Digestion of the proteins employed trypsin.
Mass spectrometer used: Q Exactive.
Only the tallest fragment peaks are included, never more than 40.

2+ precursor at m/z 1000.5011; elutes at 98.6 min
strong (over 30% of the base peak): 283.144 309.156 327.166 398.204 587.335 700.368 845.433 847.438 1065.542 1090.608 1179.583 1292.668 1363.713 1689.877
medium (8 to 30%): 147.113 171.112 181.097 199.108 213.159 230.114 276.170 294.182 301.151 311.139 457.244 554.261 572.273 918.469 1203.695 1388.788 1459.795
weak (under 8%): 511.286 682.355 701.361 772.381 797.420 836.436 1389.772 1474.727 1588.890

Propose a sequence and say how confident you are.
YFPTQALNFAFKDYFK
Reliability: 99%
Other candidates: none in contention

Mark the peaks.
147.11 is y1, 171.11 is internal PT-CO, 181.10 is internal PT-H2O, 199.11 is internal PT, 230.11 is internal TQ, 276.17 is y2-H2O, 283.14 is a2, 294.18 is y2, 301.15 is internal TQA, 309.16 is internal PTQ-H2O, 311.14 is b2, 327.17 is internal PTQ, 398.20 is internal PTQA, 457.24 is y3, 511.29 is internal PTQAL, 554.26 is y4-H2O, 572.27 is y4, 682.36 is y11++, 700.37 is y5, 772.38 is b13++, 836.44 is y14-H2O++, 845.43 is y14++, 847.44 is y6, 918.47 is y7, 1065.54 is y8, 1179.58 is y9, 1292.67 is y10, 1363.71 is y11, 1474.73 is y12-NH3, 1689.88 is y14

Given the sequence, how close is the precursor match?
With a calculated m/z of 1000.5013, the error comes to -0.2 ppm.

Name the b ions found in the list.
b2 and b13.